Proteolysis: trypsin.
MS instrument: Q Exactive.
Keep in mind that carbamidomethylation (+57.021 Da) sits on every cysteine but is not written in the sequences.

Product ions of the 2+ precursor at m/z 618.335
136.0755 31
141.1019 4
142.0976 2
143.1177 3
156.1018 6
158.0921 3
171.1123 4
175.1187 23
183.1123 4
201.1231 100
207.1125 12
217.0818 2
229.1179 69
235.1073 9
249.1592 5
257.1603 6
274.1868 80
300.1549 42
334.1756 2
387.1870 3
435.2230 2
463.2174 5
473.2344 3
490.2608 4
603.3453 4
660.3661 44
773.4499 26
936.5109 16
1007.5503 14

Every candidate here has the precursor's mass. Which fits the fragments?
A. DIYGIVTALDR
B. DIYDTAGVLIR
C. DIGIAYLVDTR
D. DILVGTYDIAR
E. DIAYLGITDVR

Candidate E.

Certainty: secure, 99%
Fragment assignments: 175.1187 y1, 274.1868 y2, 490.2608 y4, 603.3453 y5, 660.3661 y6, 773.4499 y7, 936.5109 y8, 1007.5503 y9, 229.1179 b2, 300.1549 b3, 463.2174 b4, 158.0921 y1-NH3, 257.1603 y2-NH3, 473.2344 y4-NH3, 201.1231 a2, 435.2230 a4, 143.1177 internal LG-CO, 171.1123 internal LG, 207.1125 internal AY-CO, 217.0818 internal TD, 235.1073 internal AY, 334.1756 internal YLG, 387.1870 internal GITD, 136.0755 immonium Y